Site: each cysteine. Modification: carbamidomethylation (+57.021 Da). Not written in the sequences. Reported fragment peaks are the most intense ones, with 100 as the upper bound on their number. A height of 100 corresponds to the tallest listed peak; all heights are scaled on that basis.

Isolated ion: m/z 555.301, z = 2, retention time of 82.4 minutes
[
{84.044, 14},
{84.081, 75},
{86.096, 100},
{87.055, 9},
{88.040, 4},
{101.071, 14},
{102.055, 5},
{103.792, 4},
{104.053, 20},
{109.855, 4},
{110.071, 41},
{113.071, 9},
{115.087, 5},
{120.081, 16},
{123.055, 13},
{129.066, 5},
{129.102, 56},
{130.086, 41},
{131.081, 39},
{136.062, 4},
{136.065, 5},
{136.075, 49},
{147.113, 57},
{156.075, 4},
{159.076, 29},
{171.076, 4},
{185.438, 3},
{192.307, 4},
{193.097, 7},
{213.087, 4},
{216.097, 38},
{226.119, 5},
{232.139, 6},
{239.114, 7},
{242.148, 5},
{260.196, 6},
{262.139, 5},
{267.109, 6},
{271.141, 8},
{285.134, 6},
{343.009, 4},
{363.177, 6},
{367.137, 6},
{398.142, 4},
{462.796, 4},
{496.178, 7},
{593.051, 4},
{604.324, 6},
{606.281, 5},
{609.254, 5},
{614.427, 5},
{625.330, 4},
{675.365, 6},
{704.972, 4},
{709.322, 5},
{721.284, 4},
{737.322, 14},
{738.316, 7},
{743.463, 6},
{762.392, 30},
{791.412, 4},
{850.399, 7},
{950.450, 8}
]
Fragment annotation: 147.113 is y1 +K, 260.196 is y2 +L, 614.427 is y5 +IQL, 743.463 is y6 +E, 367.137 is b3 +NDH, 496.178 is b4 +E, 609.254 is b5 +I, 737.322 is b6 +Q, 850.399 is b7 +L, 129.102 is y1-H2O, 130.086 is y1-NH3, 87.055 is a1, 709.322 is a6, 84.044 is Imm-E-H2O, 84.081 is Imm-K-NH3, 86.096 is Imm-L/I, 88.040 is Imm-D, 101.071 is Imm-Q, 102.055 is Imm-E, 110.071 is Imm-H
Peptide call: NDHEIQLLK
Estimated confidence: 99%
Could also be: n/a
Mods: none
Elemental formula: C48H80N14O16
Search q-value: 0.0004
Order taken from the database: N1-H3

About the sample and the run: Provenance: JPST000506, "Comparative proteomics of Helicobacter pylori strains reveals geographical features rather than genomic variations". Proteins were proteolysed with trypsin.